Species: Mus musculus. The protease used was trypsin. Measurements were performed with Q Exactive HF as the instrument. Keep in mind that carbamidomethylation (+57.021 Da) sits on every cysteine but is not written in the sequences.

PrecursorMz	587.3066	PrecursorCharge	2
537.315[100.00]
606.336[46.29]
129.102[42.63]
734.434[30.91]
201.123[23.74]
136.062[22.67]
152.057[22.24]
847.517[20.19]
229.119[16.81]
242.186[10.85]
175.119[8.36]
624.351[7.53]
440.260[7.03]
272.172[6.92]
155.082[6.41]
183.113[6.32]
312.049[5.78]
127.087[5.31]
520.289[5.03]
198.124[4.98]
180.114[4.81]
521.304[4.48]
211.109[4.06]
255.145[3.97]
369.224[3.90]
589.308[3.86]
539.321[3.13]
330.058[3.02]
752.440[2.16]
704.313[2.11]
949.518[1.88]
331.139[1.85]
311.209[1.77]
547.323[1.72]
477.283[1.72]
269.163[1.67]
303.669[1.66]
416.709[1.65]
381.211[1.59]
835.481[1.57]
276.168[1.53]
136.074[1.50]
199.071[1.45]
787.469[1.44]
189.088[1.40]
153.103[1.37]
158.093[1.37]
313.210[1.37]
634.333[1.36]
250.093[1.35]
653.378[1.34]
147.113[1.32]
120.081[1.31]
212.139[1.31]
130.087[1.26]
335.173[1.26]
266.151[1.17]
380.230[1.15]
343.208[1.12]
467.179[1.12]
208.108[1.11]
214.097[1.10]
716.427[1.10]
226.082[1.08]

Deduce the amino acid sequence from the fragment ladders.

The precursor at m/z 587.3066 with charge 2+ has a neutral mass of 1172.599 Da.

y ladder as read from the C-terminus, with water plus a proton (19.018) as the base:
y1 175.119: +156.101 = R
y2 272.172: +97.053 = P
y3 343.208: +71.036 = A
y4 440.260: +97.052 = P
y5 537.315: +97.055 = P
y6 704.313: +166.998 = S(+79.97)
Mass difference, last y ion to MH+: 469.29 = an unresolved gap

From these steps alone: [gap 469.29]S(ph)PPAPR.

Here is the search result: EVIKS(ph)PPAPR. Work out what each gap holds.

469.29 = EVIK (calculated 469.290)
Its calculated mass is 1172.595 Da, and the precursor gives 1172.599.

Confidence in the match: 0.99
Annotation:
158.093  y1-NH3
175.119  y1
201.123  a2
211.109  b2-H2O
229.119  b2
242.186  int. IK
255.145  y2-NH3
266.151  int. PPA
269.163  y5²⁺
272.172  y2
303.669  y6-H3PO4²⁺
343.208  y3
416.709  y7²⁺
440.260  y4
520.289  y5-NH3
537.315  y5
539.321  b5-H3PO4
606.336  y6-H3PO4
704.313  y6
734.434  y7-H3PO4
847.517  y8-H3PO4